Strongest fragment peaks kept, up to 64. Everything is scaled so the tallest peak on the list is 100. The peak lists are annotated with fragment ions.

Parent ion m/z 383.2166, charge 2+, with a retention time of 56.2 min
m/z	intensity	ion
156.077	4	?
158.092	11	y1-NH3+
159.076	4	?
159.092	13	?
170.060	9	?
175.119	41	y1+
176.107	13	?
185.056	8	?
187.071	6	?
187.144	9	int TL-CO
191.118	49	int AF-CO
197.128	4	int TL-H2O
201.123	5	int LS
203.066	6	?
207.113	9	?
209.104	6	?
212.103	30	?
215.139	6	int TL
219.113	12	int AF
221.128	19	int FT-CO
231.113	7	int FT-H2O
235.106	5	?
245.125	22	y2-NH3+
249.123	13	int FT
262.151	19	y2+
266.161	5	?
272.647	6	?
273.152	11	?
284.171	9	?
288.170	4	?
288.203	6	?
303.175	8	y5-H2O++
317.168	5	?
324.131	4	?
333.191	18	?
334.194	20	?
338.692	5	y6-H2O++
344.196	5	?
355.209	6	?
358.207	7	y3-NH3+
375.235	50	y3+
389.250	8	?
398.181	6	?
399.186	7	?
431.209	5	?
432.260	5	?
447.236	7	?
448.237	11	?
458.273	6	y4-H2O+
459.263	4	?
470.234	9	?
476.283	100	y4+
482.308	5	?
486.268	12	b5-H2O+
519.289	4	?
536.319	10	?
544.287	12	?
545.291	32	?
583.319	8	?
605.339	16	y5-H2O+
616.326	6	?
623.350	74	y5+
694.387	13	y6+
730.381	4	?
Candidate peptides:
* AAFTLSR, secure
PTMs: none | Matched intensity: 59% | Bonds covered: 6 of 6 | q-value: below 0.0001 | Organism: Ruegeria pomeroyi

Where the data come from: The study's record names Alteromonas macleodii and Ruegeria pomeroyi DSS-3. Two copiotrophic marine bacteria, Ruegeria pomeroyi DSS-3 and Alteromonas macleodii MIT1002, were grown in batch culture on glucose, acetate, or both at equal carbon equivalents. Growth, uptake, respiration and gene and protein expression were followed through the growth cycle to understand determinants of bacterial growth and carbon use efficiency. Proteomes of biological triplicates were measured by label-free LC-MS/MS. Recorded for this sample: strain: DSS-3; material: cells; medium: glucose + acetate. Protease used: trypsin. Recorded on Orbitrap Fusion.